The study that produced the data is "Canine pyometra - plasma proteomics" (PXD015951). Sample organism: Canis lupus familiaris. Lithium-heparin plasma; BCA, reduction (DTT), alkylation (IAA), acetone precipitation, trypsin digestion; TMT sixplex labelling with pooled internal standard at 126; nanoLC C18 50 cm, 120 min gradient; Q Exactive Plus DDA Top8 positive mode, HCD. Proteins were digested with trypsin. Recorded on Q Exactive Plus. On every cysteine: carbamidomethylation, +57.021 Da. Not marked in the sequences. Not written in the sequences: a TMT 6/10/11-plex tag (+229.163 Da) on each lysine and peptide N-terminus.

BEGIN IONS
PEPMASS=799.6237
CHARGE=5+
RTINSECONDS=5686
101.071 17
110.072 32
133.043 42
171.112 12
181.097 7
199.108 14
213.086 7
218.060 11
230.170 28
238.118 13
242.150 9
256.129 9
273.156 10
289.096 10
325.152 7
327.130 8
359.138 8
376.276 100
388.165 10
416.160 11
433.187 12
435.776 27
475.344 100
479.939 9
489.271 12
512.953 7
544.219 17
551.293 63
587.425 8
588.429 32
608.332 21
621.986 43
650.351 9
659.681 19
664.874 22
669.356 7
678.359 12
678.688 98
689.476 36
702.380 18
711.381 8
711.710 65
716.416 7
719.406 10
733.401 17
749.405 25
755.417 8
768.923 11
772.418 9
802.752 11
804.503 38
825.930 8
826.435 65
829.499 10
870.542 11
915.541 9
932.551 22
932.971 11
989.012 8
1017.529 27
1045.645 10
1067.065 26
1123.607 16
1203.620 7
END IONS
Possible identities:
- KAPDAGGCLHADPDLGVLCPTGCQLQDTLVK [0.99]
Modifications: only the fixed ones
Molecular formula: C163[13C]12H288N43[15N]3O53S3
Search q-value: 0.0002
Observed mass: 3993.082 Da
Matched peaks:
mz,ion
376.276,y1
475.344,y2
588.429,y3
689.476,y4
804.503,y5
1045.645,y7
587.425,b1
870.542,b4
435.776,b4++
608.332,b8++
664.874,b9++
733.401,b10++
489.271,b10+++
768.923,b11++
512.953,b11+++
826.435,b12++
551.293,b12+++
621.986,b14+++
989.012,b15++
659.681,b15+++
1017.529,b16++
678.688,b16+++
1067.065,b17++
711.710,b17+++
1123.607,b18++
749.405,b18+++
1203.620,b19++
802.752,b19+++
915.541,y6-NH3
171.112,int. LG
181.097,int. PT-H2O
199.108,int. PT
213.086,int. PD
218.060,int. GC
238.118,int. PTG-H2O
242.150,int. QL
256.129,int. PTG
289.096,int. CQ
359.138,int. CPT
388.165,int. GGCL
416.160,int. CPTG
544.219,int. PTGCQ
101.071,imm(Q)
110.072,imm(H)
133.043,imm(C(cam))
230.170,cleaved tag